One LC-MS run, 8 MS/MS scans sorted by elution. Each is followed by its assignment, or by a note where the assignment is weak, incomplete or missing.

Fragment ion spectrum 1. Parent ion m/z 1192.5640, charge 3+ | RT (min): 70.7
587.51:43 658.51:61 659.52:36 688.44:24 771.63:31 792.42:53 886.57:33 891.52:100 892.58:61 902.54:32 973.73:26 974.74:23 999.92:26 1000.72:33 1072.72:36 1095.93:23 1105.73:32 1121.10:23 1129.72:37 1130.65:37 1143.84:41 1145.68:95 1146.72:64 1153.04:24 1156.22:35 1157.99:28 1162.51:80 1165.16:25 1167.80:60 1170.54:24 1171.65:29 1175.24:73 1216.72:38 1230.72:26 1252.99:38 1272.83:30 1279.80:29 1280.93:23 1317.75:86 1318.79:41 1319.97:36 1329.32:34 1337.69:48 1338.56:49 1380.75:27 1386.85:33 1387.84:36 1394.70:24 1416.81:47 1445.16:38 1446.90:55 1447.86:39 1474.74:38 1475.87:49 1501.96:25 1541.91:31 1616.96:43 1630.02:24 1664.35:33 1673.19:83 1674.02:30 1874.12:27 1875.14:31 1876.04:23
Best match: MSDLLQDVNQQLDQ[+0.9840]TANTLESTDQDIANQIRG
Estimated confidence: speculative
Close rivals: MSDLLQDVNQQLDQTAN[+0.9840]TLESTDQDIANQIRG [speculative]; MSDLLQDVNQQLDQTANTLESTDQ[+0.9840]DIANQIRG [speculative]; MSDLLQDVNQQ[+0.9840]LDQTANTLESTDQDIANQIRG [speculative]
Ions assigned (best match):
587.51 43 y5
658.51 61 y6
659.52 36 unassigned
688.44 24 b6
771.63 31 y7
792.42 53 unassigned
886.57 33 y8
891.52 100 unassigned
892.58 61 unassigned
902.54 32 b8
973.73 26 unassigned
974.74 23 unassigned
999.92 26 unassigned
1000.72 33 unassigned
1072.72 36 unassigned
1095.93 23 y20++
1105.73 32 unassigned
1121.10 23 b20-H2O++
1129.72 37 y10
1130.65 37 unassigned
1143.84 41 unassigned
1145.68 95 unassigned
1146.72 64 unassigned
1153.04 24 y21++
1156.22 35 unassigned
1157.99 28 unassigned
1162.51 80 unassigned
1165.16 25 unassigned
1167.80 60 unassigned
1170.54 24 unassigned
1171.65 29 unassigned
1175.24 73 unassigned
1216.72 38 y22++
1230.72 26 y11
1252.99 38 unassigned
1272.83 30 b11 or b23-H2O++
1279.80 29 unassigned
1280.93 23 unassigned
1317.75 86 y12
1318.79 41 y12 isotope
1319.97 36 unassigned
1329.32 34 unassigned
1337.69 48 y24++
1338.56 49 unassigned
1380.75 27 unassigned
1386.85 33 unassigned
1387.84 36 unassigned
1394.70 24 unassigned
1416.81 47 unassigned
1445.16 38 y26++
1446.90 55 y13
1447.86 39 y13 isotope
1474.74 38 unassigned
1475.87 49 unassigned
1501.96 25 unassigned
1541.91 31 unassigned
1616.96 43 unassigned
1630.02 24 b14
1664.35 33 unassigned
1673.19 83 b30++
1674.02 30 unassigned
1874.12 27 unassigned
1875.14 31 unassigned
1876.04 23 unassigned

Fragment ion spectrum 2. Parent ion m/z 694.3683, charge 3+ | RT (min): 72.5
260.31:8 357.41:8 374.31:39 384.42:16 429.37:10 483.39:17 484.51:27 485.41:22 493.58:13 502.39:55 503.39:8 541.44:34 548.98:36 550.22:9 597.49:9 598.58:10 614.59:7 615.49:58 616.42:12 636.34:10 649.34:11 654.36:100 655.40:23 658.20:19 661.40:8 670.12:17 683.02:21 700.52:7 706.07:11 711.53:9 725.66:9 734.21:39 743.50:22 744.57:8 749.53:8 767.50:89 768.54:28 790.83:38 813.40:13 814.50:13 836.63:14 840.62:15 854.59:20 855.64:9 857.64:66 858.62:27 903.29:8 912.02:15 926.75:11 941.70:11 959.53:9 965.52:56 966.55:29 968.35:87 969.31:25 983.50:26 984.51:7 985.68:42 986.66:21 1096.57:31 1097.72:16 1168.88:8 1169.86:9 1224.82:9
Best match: [+26.0157]-EGAEQIISEIQNQLQNLK
Estimated confidence: fair
Ions assigned:
260.31 8 y2
357.41 8 unassigned
374.31 39 y3
384.42 16 unassigned
429.37 10 y7++
483.39 17 b9-H2O++
484.51 27 unassigned
485.41 22 unassigned
493.58 13 y8++
502.39 55 y4
503.39 8 y4 isotope
541.44 34 b5
548.98 36 b10++
550.22 9 unassigned
597.49 9 y5-H2O
598.58 10 unassigned
614.59 7 y10++
615.49 58 y5
616.42 12 y5 isotope
636.34 10 b6-H2O
649.34 11 unassigned
654.36 100 b6
655.40 23 b6 isotope
658.20 19 y11++
661.40 8 unassigned
670.12 17 b12++
683.02 21 unassigned
700.52 7 unassigned
706.07 11 unassigned
711.53 9 unassigned
725.66 9 unassigned
734.21 39 b13++
743.50 22 y6
744.57 8 y6 isotope
749.53 8 b7-H2O
767.50 89 b7
768.54 28 b7 isotope
790.83 38 b14++
813.40 13 unassigned
814.50 13 unassigned
836.63 14 unassigned
840.62 15 unassigned
854.59 20 b8 or b15++
855.64 9 unassigned
857.64 66 y7
858.62 27 y7 isotope
903.29 8 unassigned
912.02 15 unassigned
926.75 11 unassigned
941.70 11 unassigned
959.53 9 unassigned
965.52 56 b9-H2O
966.55 29 b9-H2O isotope
968.35 87 b17++
969.31 25 unassigned
983.50 26 b9
984.51 7 b9 isotope
985.68 42 y8
986.66 21 y8 isotope
1096.57 31 b10
1097.72 16 b10 isotope
1168.88 8 unassigned
1169.86 9 unassigned
1224.82 9 b11

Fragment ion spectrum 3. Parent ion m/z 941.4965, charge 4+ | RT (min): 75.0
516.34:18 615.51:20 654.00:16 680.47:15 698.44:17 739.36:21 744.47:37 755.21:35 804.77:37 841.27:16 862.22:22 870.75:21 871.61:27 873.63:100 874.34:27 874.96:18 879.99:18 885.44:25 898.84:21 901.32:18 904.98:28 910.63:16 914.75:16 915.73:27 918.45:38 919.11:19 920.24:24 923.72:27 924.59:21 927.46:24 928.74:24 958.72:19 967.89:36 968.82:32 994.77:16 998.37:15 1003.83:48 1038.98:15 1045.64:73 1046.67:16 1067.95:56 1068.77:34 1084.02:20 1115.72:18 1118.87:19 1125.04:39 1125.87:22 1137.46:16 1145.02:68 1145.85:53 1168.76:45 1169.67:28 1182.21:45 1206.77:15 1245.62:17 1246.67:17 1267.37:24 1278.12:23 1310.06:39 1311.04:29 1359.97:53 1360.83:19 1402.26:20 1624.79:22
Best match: LN[+0.9840]GGAMRVPTPNVSLVDLVAELNQEVTAEEVNAALK
Estimated confidence: fair
Close rivals: LNGGAMRVPTPN[+0.9840]VSLVDLVAELNQEVTAEEVNAALK [speculative]; LNGGAMR[+0.9840]VPTPNVSLVDLVAELNQEVTAEEVNAALK [speculative]
Ions assigned (best match):
516.34 18 y5
615.51 20 y6
654.00 16 unassigned
680.47 15 unassigned
698.44 17 b14++
739.36 21 unassigned
744.47 37 y7
755.21 35 b15++
804.77 37 b16++
841.27 16 unassigned
862.22 22 b17++
870.75 21 unassigned
871.61 27 unassigned
873.63 100 y8
874.34 27 unassigned
874.96 18 unassigned
879.99 18 unassigned
885.44 25 unassigned
898.84 21 unassigned
901.32 18 unassigned
904.98 28 unassigned
910.63 16 unassigned
914.75 16 unassigned
915.73 27 unassigned
918.45 38 b18++
919.11 19 unassigned
920.24 24 unassigned
923.72 27 unassigned
924.59 21 unassigned
927.46 24 unassigned
928.74 24 unassigned
958.72 19 unassigned
967.89 36 b19++
968.82 32 unassigned
994.77 16 b20-H2O++
998.37 15 unassigned
1003.83 48 b20++
1038.98 15 unassigned
1045.64 73 y10
1046.67 16 y10 isotope
1067.95 56 b21++ or y30-H2O+++
1068.77 34 unassigned
1084.02 20 unassigned
1115.72 18 b22-H2O++
1118.87 19 unassigned
1125.04 39 b22++
1125.87 22 unassigned
1137.46 16 unassigned
1145.02 68 unassigned
1145.85 53 unassigned
1168.76 45 unassigned
1169.67 28 unassigned
1182.21 45 unassigned
1206.77 15 unassigned
1245.62 17 b24++
1246.67 17 unassigned
1267.37 24 unassigned
1278.12 23 y24++
1310.06 39 b25++
1311.04 29 unassigned
1359.97 53 b26++
1360.83 19 unassigned
1402.26 20 unassigned
1624.79 22 b31++

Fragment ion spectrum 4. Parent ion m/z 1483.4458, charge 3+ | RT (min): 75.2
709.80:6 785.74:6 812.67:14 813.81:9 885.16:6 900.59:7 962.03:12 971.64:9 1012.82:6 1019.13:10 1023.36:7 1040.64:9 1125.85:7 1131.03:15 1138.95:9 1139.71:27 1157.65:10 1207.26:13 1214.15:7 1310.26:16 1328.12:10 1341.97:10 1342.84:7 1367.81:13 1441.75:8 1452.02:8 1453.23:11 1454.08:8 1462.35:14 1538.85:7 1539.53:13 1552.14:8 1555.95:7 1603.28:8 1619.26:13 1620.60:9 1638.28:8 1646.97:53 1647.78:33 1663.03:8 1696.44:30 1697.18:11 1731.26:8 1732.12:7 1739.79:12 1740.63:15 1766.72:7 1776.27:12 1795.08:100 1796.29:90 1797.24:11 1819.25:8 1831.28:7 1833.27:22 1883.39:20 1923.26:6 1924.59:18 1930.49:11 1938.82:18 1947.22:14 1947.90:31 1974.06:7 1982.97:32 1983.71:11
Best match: PETIDQTNASVSQSQQDLIDQ[+0.9840]LLKPEVQESLTVLVDQLPK
Estimated confidence: fair
Close rivals: PETIDQTNASVSQSQQDLIDQLLKPEVQ[+0.9840]ESLTVLVDQLPK [speculative]
Ions assigned (best match):
709.80 6 unassigned
785.74 6 unassigned
812.67 14 y7
813.81 9 y7 isotope
885.16 6 unassigned
900.59 7 unassigned
962.03 12 y17++
971.64 9 unassigned
1012.82 6 y9
1019.13 10 unassigned
1023.36 7 unassigned
1040.64 9 unassigned
1125.85 7 unassigned
1131.03 15 unassigned
1138.95 9 unassigned
1139.71 27 y20++
1157.65 10 unassigned
1207.26 13 b22++
1214.15 7 unassigned
1310.26 16 y23++
1328.12 10 b24++
1341.97 10 y12
1342.84 7 y12 isotope
1367.81 13 unassigned
1441.75 8 b14-NH3
1452.02 8 unassigned
1453.23 11 unassigned
1454.08 8 unassigned
1462.35 14 unassigned
1538.85 7 unassigned
1539.53 13 y27++
1552.14 8 unassigned
1555.95 7 unassigned
1603.28 8 y28++
1619.26 13 b29++
1620.60 9 unassigned
1638.28 8 unassigned
1646.97 53 y29++
1647.78 33 unassigned
1663.03 8 unassigned
1696.44 30 y30++
1697.18 11 unassigned
1731.26 8 unassigned
1732.12 7 unassigned
1739.79 12 y31++
1740.63 15 unassigned
1766.72 7 unassigned
1776.27 12 unassigned
1795.08 100 y16
1796.29 90 unassigned
1797.24 11 unassigned
1819.25 8 b33++
1831.28 7 unassigned
1833.27 22 unassigned
1883.39 20 y34++
1923.26 6 y17
1924.59 18 unassigned
1930.49 11 unassigned
1938.82 18 unassigned
1947.22 14 y35++
1947.90 31 unassigned
1974.06 7 unassigned
1982.97 32 b36++
1983.71 11 unassigned

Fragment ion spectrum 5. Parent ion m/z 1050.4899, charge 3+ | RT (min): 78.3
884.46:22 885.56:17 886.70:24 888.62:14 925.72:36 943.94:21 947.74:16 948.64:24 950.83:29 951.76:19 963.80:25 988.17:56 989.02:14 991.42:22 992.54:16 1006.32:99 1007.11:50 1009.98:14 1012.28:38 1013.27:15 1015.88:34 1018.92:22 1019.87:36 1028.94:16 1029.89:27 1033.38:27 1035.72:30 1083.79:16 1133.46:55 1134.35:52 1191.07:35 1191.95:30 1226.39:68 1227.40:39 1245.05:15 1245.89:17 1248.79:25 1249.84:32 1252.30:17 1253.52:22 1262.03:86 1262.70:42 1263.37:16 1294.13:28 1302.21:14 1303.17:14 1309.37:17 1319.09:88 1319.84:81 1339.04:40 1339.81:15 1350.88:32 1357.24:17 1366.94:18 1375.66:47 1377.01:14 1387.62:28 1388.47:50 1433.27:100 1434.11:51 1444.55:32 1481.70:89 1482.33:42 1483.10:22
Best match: [+57.0215]-MPDLNAADVEAAMRMVEGTARSMGIVIED
Estimated confidence: fair
Close rivals: M[+57.0215]PDLNAADVEAAMRMVEGTARSMGIVIED [speculative]; MPD[+57.0215]LNAADVEAAMRMVEGTARSMGIVIED [speculative]
Ions assigned (best match):
884.46 22 unassigned
885.56 17 unassigned
886.70 24 unassigned
888.62 14 unassigned
925.72 36 b26+++
943.94 21 unassigned
947.74 16 unassigned
948.64 24 unassigned
950.83 29 unassigned
951.76 19 unassigned
963.80 25 unassigned
988.17 56 unassigned
989.02 14 unassigned
991.42 22 unassigned
992.54 16 unassigned
1006.32 99 b28+++
1007.11 50 unassigned
1009.98 14 unassigned
1012.28 38 unassigned
1013.27 15 unassigned
1015.88 34 unassigned
1018.92 22 y19++
1019.87 36 unassigned
1028.94 16 unassigned
1029.89 27 unassigned
1033.38 27 unassigned
1035.72 30 unassigned
1083.79 16 y20++
1133.46 55 y21++
1134.35 52 unassigned
1191.07 35 unassigned
1191.95 30 unassigned
1226.39 68 y23++
1227.40 39 unassigned
1245.05 15 unassigned
1245.89 17 unassigned
1248.79 25 y12
1249.84 32 unassigned
1252.30 17 unassigned
1253.52 22 unassigned
1262.03 86 y24++
1262.70 42 unassigned
1263.37 16 unassigned
1294.13 28 unassigned
1302.21 14 unassigned
1303.17 14 unassigned
1309.37 17 unassigned
1319.09 88 y25++
1319.84 81 unassigned
1339.04 40 unassigned
1339.81 15 unassigned
1350.88 32 unassigned
1357.24 17 unassigned
1366.94 18 unassigned
1375.66 47 y26++
1377.01 14 unassigned
1387.62 28 b26++
1388.47 50 unassigned
1433.27 100 unassigned
1434.11 51 unassigned
1444.55 32 b27++
1481.70 89 y28++
1482.33 42 unassigned
1483.10 22 unassigned

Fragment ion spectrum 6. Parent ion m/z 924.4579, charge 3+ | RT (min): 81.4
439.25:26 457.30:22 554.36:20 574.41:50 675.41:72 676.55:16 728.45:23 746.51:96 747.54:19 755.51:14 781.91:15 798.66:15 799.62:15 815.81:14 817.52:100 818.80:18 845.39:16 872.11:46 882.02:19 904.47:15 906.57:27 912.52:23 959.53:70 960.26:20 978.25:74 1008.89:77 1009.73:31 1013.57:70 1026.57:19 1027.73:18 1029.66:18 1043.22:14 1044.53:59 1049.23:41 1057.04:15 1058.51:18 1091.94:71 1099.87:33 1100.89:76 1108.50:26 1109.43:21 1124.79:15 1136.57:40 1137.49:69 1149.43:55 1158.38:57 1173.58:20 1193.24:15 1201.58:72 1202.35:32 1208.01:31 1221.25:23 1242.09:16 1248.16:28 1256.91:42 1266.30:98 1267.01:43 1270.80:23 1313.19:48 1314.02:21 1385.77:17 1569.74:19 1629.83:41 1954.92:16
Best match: EEVVDPEDIDMLQ[+0.9840]DLVLAATNEALK
Estimated confidence: good
Ions assigned:
439.25 26 b4-H2O
457.30 22 b4
554.36 20 b5-H2O
574.41 50 y5
675.41 72 y6
676.55 16 y6 isotope
728.45 23 y7-H2O
746.51 96 y7
747.54 19 y7 isotope
755.51 14 unassigned
781.91 15 unassigned
798.66 15 unassigned
799.62 15 unassigned
815.81 14 b14++ or y15++
817.52 100 y8
818.80 18 unassigned
845.39 16 unassigned
872.11 46 b15++
882.02 19 unassigned
904.47 15 unassigned
906.57 27 unassigned
912.52 23 b16-H2O++ or y9-H2O
959.53 70 unassigned
960.26 20 unassigned
978.25 74 b17++
1008.89 77 unassigned
1009.73 31 unassigned
1013.57 70 b18++
1026.57 19 b9
1027.73 18 unassigned
1029.66 18 y10
1043.22 14 y19-H2O++
1044.53 59 unassigned
1049.23 41 b19++
1057.04 15 unassigned
1058.51 18 unassigned
1091.94 71 unassigned
1099.87 33 b20++
1100.89 76 y20++
1108.50 26 unassigned
1109.43 21 unassigned
1124.79 15 y11-H2O
1136.57 40 unassigned
1137.49 69 unassigned
1149.43 55 unassigned
1158.38 57 y21++
1173.58 20 unassigned
1193.24 15 unassigned
1201.58 72 unassigned
1202.35 32 unassigned
1208.01 31 y22++
1221.25 23 b22++
1242.09 16 unassigned
1248.16 28 unassigned
1256.91 42 b23++
1266.30 98 unassigned
1267.01 43 unassigned
1270.80 23 unassigned
1313.19 48 b24++
1314.02 21 unassigned
1385.77 17 b12
1569.74 19 unassigned
1629.83 41 b14
1954.92 16 b17

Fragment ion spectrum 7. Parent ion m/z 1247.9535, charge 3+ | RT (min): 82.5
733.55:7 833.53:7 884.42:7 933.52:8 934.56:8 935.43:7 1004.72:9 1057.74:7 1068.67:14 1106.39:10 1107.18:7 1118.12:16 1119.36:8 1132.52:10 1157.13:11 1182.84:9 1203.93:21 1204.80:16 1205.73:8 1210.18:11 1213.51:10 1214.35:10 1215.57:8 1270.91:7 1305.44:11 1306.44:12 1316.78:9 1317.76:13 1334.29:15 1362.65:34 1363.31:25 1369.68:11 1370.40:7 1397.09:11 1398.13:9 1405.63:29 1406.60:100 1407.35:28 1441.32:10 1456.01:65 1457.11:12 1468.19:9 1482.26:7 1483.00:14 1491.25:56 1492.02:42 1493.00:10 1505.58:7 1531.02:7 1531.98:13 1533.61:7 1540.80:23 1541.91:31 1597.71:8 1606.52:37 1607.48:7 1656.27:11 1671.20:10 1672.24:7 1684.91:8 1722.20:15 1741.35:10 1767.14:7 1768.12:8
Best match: DGQTEMVAVSGGFVEVRPDHVTILAQ[+0.9840]AAETAEGIDK
Estimated confidence: fair
Close rivals: DGQTEMVAVSGGFVEVR[+0.9840]PDHVTILAQAAETAEGIDK [speculative]
Ions assigned (best match):
733.55 7 y7
833.53 7 unassigned
884.42 7 unassigned
933.52 8 y9
934.56 8 unassigned
935.43 7 unassigned
1004.72 9 y10
1057.74 7 unassigned
1068.67 14 y20++
1106.39 10 b21++
1107.18 7 unassigned
1118.12 16 y21++
1119.36 8 unassigned
1132.52 10 b12
1157.13 11 unassigned
1182.84 9 y22++
1203.93 21 unassigned
1204.80 16 unassigned
1205.73 8 unassigned
1210.18 11 unassigned
1213.51 10 b23++
1214.35 10 unassigned
1215.57 8 unassigned
1270.91 7 unassigned
1305.44 11 b25++
1306.44 12 unassigned
1316.78 9 unassigned
1317.76 13 y13
1334.29 15 y25++
1362.65 34 y26++
1363.31 25 unassigned
1369.68 11 b26++
1370.40 7 unassigned
1397.09 11 unassigned
1398.13 9 unassigned
1405.63 29 b27++
1406.60 100 y27++
1407.35 28 unassigned
1441.32 10 unassigned
1456.01 65 y28++
1457.11 12 unassigned
1468.19 9 unassigned
1482.26 7 unassigned
1483.00 14 unassigned
1491.25 56 y29++
1492.02 42 unassigned
1493.00 10 unassigned
1505.58 7 b29++
1531.02 7 unassigned
1531.98 13 y15
1533.61 7 unassigned
1540.80 23 y30++
1541.91 31 unassigned
1597.71 8 unassigned
1606.52 37 y31++
1607.48 7 unassigned
1656.27 11 b32++
1671.20 10 y32++
1672.24 7 unassigned
1684.91 8 unassigned
1722.20 15 unassigned
1741.35 10 unassigned
1767.14 7 unassigned
1768.12 8 unassigned

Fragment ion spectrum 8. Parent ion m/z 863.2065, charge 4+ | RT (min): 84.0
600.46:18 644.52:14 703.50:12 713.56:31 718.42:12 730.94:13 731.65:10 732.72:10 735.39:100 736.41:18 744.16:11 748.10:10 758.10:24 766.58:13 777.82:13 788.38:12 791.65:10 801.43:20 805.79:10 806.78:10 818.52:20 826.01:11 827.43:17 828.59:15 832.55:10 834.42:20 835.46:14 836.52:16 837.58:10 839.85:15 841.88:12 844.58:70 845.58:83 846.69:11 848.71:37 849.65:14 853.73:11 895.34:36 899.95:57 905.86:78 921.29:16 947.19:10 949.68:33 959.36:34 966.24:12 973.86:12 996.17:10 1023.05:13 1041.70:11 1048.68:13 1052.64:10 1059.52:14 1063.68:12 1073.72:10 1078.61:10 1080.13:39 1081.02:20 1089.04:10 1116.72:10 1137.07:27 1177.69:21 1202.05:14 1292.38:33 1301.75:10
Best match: RTDVLESRIYNIASAVQGGQ[+0.9840]IEVTIPEYAGAK
Estimated confidence: speculative
Close rivals: RTDVLESRIYNIASAVQGGQIEVTIPEYAGAK via the M+1 peak [speculative]; RTDVLESRIYNIASAVQ[+0.9840]GGQIEVTIPEYAGAK [speculative]
Ions assigned (best match):
600.46 18 unassigned
644.52 14 unassigned
703.50 12 unassigned
713.56 31 unassigned
718.42 12 y7-NH3
730.94 13 b12++
731.65 10 unassigned
732.72 10 unassigned
735.39 100 y7
736.41 18 y7 isotope
744.16 11 unassigned
748.10 10 unassigned
758.10 24 unassigned
766.58 13 b13++
777.82 13 unassigned
788.38 12 unassigned
791.65 10 unassigned
801.43 20 b7
805.79 10 unassigned
806.78 10 unassigned
818.52 20 unassigned
826.01 11 unassigned
827.43 17 unassigned
828.59 15 unassigned
832.55 10 unassigned
834.42 20 unassigned
835.46 14 unassigned
836.52 16 unassigned
837.58 10 unassigned
839.85 15 unassigned
841.88 12 unassigned
844.58 70 unassigned
845.58 83 b15++
846.69 11 unassigned
848.71 37 y8
849.65 14 y8 isotope
853.73 11 unassigned
895.34 36 b16++
899.95 57 unassigned
905.86 78 b25+++
921.29 16 unassigned
947.19 10 unassigned
949.68 33 y9
959.36 34 b17++
966.24 12 unassigned
973.86 12 unassigned
996.17 10 unassigned
1023.05 13 unassigned
1041.70 11 unassigned
1048.68 13 y10
1052.64 10 unassigned
1059.52 14 unassigned
1063.68 12 unassigned
1073.72 10 unassigned
1078.61 10 unassigned
1080.13 39 unassigned
1081.02 20 unassigned
1089.04 10 unassigned
1116.72 10 unassigned
1137.07 27 b21++
1177.69 21 y11
1202.05 14 unassigned
1292.38 33 unassigned
1301.75 10 b24++

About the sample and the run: Sample organism: Bacillus subtilis subsp. subtilis str. 168. Conditions of this sample: strain: 168 trp+; material: cells (intracellular proteins); extract: Lys-C digest; method: LTQ Orbitrap Elite, CID. Ions fragmented via CID. Fragment m/z values are accurate only to about 0.5.